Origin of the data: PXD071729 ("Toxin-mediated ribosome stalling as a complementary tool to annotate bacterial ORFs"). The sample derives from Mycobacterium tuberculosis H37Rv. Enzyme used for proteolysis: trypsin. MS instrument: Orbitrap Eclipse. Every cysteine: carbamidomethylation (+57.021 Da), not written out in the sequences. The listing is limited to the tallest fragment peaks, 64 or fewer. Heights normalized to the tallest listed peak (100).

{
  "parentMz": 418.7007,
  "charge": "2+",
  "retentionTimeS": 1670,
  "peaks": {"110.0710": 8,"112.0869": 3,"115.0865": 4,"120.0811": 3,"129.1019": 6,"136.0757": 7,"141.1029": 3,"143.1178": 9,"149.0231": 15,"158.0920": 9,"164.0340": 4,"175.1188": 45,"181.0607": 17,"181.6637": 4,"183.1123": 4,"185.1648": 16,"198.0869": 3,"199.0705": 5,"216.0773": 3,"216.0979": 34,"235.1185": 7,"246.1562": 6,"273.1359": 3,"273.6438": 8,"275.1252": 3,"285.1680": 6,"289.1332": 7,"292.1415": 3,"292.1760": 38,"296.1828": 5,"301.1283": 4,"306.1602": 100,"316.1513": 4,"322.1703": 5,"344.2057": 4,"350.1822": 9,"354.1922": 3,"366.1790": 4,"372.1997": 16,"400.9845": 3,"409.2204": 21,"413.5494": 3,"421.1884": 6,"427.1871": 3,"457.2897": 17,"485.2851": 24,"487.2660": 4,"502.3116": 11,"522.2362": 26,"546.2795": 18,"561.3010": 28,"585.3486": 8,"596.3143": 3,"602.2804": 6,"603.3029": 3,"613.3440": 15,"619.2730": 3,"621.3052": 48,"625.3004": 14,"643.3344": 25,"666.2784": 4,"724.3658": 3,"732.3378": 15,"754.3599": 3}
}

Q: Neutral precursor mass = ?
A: 835.387 Da [(m/z − 1.00728) × 2].

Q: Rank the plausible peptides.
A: SQVTDMR
Conf.: 99%

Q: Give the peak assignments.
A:
112.0869: imm. R-NH3
158.0920: y1-NH3+
175.1188: y1+
198.0869: b2-H2O+
199.0705: b2-NH3+
216.0979: b2+
289.1332: y2-NH3+
306.1602: y2+
316.1513: internal VTD
366.1790: y6-H2O++
421.1884: y3+
522.2362: y4+
621.3052: y5+
732.3378: y6-NH3+

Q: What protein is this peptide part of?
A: ATP-dependent Clp protease proteolytic subunit 1 (clpP1, P9WPC5), residues 2 to 8.

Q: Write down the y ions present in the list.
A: y1, y2, y3, y4 and y5.

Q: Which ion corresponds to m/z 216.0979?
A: m/z: 216.0979 | Ion: b2+ | Description: the first 2 residues (SQ), charge 1+

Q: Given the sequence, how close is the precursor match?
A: From the calculated m/z, 418.7002, an error of +1.2 ppm follows.